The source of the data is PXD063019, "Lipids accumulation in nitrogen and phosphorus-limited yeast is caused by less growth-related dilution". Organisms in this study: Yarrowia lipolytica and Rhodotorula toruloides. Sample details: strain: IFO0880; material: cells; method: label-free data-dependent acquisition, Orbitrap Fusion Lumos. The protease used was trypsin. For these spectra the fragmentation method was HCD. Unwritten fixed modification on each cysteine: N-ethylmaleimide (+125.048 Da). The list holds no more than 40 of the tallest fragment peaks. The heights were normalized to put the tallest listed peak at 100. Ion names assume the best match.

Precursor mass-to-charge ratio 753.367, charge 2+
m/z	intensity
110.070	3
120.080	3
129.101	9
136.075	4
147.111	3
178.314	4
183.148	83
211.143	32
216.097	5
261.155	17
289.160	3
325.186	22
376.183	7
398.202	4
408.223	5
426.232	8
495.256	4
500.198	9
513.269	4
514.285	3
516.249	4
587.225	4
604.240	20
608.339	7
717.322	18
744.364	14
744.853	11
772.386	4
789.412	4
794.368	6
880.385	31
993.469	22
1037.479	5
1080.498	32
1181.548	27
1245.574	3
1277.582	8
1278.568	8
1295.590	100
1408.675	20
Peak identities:
* 129.101 = y1-H2O
* 136.075 = immonium Y
* 147.111 = y1
* 183.148 = a2
* 211.143 = b2
* 216.097 = int. NT
* 261.155 = y2
* 325.186 = b3
* 376.183 = y3
* 408.223 = b4-H2O
* 426.232 = b4
* 495.256 = b5-H2O
* 513.269 = b5
* 604.240 = y4
* 608.339 = b6-H2O
* 717.322 = y5
* 744.364 = p-H2O++
* 744.853 = p-NH3++
* 772.386 = b7-NH3
* 789.412 = b7
* 880.385 = y6
* 993.469 = y7
* 1080.498 = y8
* 1181.548 = y9
* 1245.574 = b10
* 1277.582 = y10-H2O
* 1278.568 = y10-NH3
* 1295.590 = y10
* 1408.675 = y11
Proposed peptides:
1. PINTSLYLCDNK (confident, 99%)
Chemical formula: C66H104N16O22S | Intensity explained: 91% | Backbone bonds with an ion: 11 of 11 | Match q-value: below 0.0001 | Measured neutral mass: 1504.719 Da